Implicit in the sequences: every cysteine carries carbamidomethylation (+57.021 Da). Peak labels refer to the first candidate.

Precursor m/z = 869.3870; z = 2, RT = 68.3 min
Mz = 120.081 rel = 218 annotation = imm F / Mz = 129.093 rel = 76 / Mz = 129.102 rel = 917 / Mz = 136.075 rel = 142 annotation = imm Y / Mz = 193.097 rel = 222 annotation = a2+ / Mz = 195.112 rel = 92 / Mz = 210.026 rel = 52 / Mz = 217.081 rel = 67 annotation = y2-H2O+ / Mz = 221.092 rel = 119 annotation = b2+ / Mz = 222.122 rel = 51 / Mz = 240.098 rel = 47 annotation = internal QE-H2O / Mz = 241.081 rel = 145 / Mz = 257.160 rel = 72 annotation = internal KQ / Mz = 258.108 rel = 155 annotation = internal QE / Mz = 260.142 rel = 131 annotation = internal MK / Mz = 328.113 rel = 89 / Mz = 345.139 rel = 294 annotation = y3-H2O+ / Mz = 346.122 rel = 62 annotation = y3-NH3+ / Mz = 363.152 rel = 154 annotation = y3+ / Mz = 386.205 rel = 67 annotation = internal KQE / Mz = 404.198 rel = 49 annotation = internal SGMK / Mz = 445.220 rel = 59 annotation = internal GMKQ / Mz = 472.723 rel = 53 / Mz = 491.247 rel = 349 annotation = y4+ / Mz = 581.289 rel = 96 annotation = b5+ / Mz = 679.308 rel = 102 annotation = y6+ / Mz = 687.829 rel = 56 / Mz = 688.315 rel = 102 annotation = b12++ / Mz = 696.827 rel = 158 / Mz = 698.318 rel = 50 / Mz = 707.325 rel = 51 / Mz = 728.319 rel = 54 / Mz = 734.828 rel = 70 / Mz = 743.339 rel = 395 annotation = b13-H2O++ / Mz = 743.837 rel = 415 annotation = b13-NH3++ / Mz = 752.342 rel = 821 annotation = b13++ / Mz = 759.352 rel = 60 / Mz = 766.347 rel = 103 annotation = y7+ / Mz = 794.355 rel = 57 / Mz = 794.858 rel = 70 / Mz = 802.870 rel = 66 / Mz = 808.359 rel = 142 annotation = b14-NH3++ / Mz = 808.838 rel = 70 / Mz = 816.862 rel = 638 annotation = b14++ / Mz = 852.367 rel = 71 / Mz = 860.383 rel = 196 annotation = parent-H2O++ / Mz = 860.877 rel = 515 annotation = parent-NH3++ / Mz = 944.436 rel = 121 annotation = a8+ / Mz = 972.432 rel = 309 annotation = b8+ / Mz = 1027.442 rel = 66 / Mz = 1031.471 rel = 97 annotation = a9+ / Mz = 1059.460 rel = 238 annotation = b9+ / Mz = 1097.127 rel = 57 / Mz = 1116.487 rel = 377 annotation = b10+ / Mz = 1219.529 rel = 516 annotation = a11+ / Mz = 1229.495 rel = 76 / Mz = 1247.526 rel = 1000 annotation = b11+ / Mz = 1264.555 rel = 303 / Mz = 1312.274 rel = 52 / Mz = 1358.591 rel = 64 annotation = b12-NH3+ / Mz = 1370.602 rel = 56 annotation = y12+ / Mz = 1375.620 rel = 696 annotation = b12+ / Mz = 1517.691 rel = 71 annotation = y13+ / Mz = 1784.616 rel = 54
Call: GYFGRNNYSGMKQES
P(correct): 99%
PTMs: none; Formula: C74H108N22O25S; Calculated monoisotopic mass: 1736.7577 Da; Explained intensity: 76%; Bond coverage: 10 of 14; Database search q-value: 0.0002; From protein: Ubiquitin-like domain-containing protein (C3747_261g35, A0A2V2VP30); Position in protein: 223-237; Organism: Trypanosoma cruzi; Observed mass: 1736.759 Da

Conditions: Organisms in this study: Leishmania tarentolae and Trypanosoma cruzi cruzi. Digest: trypsin. The experiment used Q Exactive as its mass spectrometer.